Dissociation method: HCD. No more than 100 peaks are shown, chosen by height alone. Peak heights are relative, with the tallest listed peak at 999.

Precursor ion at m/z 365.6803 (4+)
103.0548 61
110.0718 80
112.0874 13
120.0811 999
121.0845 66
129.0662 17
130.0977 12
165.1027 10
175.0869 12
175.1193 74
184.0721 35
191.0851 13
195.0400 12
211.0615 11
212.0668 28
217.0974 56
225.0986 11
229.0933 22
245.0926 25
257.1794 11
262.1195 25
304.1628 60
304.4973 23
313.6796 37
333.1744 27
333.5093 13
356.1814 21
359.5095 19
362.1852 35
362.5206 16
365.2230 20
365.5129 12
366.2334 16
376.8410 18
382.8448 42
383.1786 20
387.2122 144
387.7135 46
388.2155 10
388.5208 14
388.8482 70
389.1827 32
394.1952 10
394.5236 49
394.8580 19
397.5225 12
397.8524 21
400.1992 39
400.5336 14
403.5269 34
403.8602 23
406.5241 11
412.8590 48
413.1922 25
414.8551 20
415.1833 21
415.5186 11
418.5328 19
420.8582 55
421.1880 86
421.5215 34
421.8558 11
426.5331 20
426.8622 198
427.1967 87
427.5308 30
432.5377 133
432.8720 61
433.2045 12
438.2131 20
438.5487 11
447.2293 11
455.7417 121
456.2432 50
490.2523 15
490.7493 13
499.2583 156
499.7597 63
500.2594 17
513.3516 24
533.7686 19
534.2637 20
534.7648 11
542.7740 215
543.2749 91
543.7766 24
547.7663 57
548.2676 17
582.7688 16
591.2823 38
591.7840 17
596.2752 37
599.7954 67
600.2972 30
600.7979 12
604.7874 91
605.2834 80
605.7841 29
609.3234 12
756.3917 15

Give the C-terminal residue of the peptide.
Arginine (R).

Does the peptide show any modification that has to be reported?
No.

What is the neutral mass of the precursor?
1458.692 Da, found by subtracting 1.00728 from the m/z and multiplying the difference by 4.

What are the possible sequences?
FNNSSHFSAHRR
Estimated probability: 99%
Other contenders: n/a

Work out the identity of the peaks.
110.0718: immonium H
112.0874: immonium R-17
120.0811: immonium F
121.0845: immonium F M+1
175.1193: y1
225.0986: int SH
229.0933: int NN
245.0926: b2-17
262.1195: b2
304.1628: y7(3+)
304.4973: y7(3+) M+1
313.6796: y5(2+)
333.1744: y8(3+)
333.5093: y8(3+) M+1
362.1852: y9(3+)
362.5206: y9(3+) M+1
387.2122: y6(2+)
387.7135: y6(2+) M+1
388.2155: y6(2+) M+2
400.1992: y10(3+)
400.5336: y10(3+) M+1
438.2131: y11(3+)
438.5487: y11(3+) M+1
447.2293: y7-17(2+)
455.7417: y7(2+)
456.2432: y7(2+) M+1
490.2523: y8-18(2+)
490.7493: y8-18(2+) M+1
499.2583: y8(2+)
499.7597: y8(2+) M+1
500.2594: y8(2+) M+2
533.7686: y9-18(2+)
534.2637: y9-17(2+)
534.7648: y9-17(2+) M+1
542.7740: y9(2+)
543.2749: y9(2+) M+1
543.7766: y9(2+) M+2
591.2823: y10-17(2+)
591.7840: y10-17(2+) M+1
599.7954: y10(2+)
600.2972: y10(2+) M+1
600.7979: y10(2+) M+2
609.3234: y5-17
756.3917: y6-17

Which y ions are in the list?
y1, y5, y6, y7, y8, y9, y10 and y11.